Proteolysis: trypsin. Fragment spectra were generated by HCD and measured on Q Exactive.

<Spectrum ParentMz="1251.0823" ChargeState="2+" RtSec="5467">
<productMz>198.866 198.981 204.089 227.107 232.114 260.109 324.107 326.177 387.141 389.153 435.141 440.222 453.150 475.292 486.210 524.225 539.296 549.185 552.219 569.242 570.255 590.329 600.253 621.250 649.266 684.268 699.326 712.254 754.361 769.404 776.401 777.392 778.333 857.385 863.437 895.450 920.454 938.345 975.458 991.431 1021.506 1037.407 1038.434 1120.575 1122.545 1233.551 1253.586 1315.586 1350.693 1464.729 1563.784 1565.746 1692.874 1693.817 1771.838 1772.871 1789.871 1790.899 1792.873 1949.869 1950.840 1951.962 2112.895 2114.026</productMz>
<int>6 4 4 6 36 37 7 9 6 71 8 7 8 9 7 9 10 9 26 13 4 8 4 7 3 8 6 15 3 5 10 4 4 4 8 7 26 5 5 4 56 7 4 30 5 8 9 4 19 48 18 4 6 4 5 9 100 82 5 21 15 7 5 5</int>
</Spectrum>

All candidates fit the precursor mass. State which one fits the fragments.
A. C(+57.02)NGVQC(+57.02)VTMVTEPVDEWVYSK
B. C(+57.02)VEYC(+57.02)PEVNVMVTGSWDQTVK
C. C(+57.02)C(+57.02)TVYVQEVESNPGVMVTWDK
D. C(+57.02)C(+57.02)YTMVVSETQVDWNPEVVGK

B, that is, C(+57.02)VEYC(+57.02)PEVNVMVTGSWDQTVK.

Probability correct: 99%
Peak annotations:
* 1789.871 = y16
* 389.153 = b3
* 1021.506 = y9
* 1464.729 = y13
* 260.109 = b2
* 232.114 = a2
* 1120.575 = y10
* 552.219 = b4
* 920.454 = y8
* 1350.693 = y12
* 1563.784 = y14
* 712.254 = b5
* 776.401 = y6
* 1772.871 = y16-NH3
* 475.292 = y4
* 524.225 = a4
* 326.177 = internal-PEV
* 453.150 = internal-EYC(+57.02)
* 590.329 = y5
* 863.437 = y7
* 435.141 = internal-EYC(+57.02)-H2O
* 440.222 = internal-PEVN
* 486.210 = internal-C(+57.02)PEV
* 895.450 = y16^2+
* 1037.407 = b8
* 324.107 = internal-YC(+57.02)
* 227.107 = internal-PE
* 975.458 = y17^2+
* 938.345 = b7